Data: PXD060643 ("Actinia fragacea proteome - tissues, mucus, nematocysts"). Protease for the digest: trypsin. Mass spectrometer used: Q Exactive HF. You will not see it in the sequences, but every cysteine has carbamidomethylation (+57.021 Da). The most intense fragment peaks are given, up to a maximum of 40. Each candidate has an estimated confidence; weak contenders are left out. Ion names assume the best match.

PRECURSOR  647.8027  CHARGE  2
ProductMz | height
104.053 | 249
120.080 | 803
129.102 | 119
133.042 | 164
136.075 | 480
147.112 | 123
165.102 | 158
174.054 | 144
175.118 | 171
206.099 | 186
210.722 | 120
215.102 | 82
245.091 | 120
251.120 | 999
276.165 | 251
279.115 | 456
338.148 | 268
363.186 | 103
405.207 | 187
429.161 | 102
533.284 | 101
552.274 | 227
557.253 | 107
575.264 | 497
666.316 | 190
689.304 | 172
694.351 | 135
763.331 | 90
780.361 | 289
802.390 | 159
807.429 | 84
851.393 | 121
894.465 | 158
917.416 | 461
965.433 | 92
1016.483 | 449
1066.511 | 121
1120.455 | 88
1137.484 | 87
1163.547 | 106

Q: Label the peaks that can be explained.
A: 147.112: y1, 363.186: y3, 575.264: y5, 689.304: y6, 802.390: y7, 917.416: y8, 1016.483: y9, 1163.547: y10, 279.115: b2, 129.102: y1-H2O, 557.253: y5-H2O, 251.120: a2, 215.102: internal VD, 429.161: internal PDTD, 104.053: immonium M, 120.080: immonium F

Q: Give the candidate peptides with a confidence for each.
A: MFVDLNPDTDK
Est. probability: 0.99